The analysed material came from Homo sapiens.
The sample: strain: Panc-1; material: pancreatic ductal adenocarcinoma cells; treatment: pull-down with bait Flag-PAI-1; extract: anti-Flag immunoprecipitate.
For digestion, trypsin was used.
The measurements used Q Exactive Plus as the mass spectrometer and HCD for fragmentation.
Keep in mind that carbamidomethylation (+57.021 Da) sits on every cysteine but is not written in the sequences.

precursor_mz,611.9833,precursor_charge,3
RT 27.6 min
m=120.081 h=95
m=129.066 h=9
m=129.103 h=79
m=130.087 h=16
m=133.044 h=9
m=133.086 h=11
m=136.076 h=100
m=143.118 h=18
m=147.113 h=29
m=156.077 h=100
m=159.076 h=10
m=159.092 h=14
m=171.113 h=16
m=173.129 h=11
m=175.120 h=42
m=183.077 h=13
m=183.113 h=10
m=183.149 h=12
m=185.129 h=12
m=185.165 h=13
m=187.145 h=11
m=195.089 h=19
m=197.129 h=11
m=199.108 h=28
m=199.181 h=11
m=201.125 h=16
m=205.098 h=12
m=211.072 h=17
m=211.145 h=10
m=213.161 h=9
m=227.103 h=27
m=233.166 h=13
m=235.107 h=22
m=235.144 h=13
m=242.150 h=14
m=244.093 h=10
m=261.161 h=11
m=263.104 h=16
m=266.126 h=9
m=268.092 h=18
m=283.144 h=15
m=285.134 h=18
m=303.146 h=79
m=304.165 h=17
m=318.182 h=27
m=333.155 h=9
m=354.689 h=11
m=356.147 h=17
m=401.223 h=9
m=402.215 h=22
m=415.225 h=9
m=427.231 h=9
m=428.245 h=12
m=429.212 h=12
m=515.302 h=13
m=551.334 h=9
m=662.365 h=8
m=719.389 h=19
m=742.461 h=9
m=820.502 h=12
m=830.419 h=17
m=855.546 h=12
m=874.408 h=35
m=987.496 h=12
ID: KLADQCTGLQGFLVFH [very strong]
Mods: only the fixed ones | Chemical formula: C83H128N22O23S | Theoretical neutral mass: 1832.9243 Da | Mass error: +2.0 ppm | Explained intensity: 35% | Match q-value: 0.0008 | Peptide ends: one end was not made by the enzyme | Order taken from the database: K1-G8
Matched peaks:
156.077 y1
303.146 y2
402.215 y3
515.302 y4
662.365 y5
719.389 y6
874.408 b8
987.496 b9
285.134 y2-H2O
830.419 y7-NH3
318.182 GFL internal
333.155 QGF internal
120.081 imm F
133.044 imm C(cam)